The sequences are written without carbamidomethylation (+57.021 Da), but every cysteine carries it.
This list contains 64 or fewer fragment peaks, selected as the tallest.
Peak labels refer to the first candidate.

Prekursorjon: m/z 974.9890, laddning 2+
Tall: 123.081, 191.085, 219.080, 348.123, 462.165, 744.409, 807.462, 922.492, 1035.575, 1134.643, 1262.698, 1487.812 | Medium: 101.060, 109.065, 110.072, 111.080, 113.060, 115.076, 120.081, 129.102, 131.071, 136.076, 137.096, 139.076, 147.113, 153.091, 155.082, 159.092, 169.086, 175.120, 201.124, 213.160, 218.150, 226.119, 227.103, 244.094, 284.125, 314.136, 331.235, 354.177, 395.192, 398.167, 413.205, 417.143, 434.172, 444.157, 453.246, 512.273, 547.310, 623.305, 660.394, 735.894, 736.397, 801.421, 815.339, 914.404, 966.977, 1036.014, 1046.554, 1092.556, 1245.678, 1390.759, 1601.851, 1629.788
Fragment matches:
y1	147.113
y2	218.150
y3	331.235
y5	547.310
y6	660.394
y7	807.462
y8	922.492
y9	1035.575
y10	1134.643
y11	1262.698
y12	1390.759
y13	1487.812
y13++	744.409
y14	1601.851
b2	219.080
b3	348.123
b4	462.165
b7	815.339
b8	914.404
y1-H2O	129.102
y2-NH3	201.124
y11-NH3	1245.678
y13-NH3++	735.894
b2-CH4SO	155.082
b3-CH4SO	284.125
b4-CH4SO	398.167
b4-H2O	444.157
a2	191.085
a4	434.172
int. VL	213.160
int. PQ	226.119
int. EN	244.094
int. PQQ	354.177
int. PQQV	453.246
immonium F	120.081
y13-NH3++ isotope	736.397
Candidate sequences:
1. M(ox)AENPQQVLDFLTDLAK (prob. 0.99)
Elemental formula: C85H137N21O29S
Backbone bonds with an ion: 14 of 16
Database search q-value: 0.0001
Precursor neutral mass: 1947.963 Da
Residues the ladder does not order: M1-A2, T13-D14

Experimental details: For digestion, trypsin was used. The instrument was Orbitrap Exploris 480, and the fragmentation method was HCD.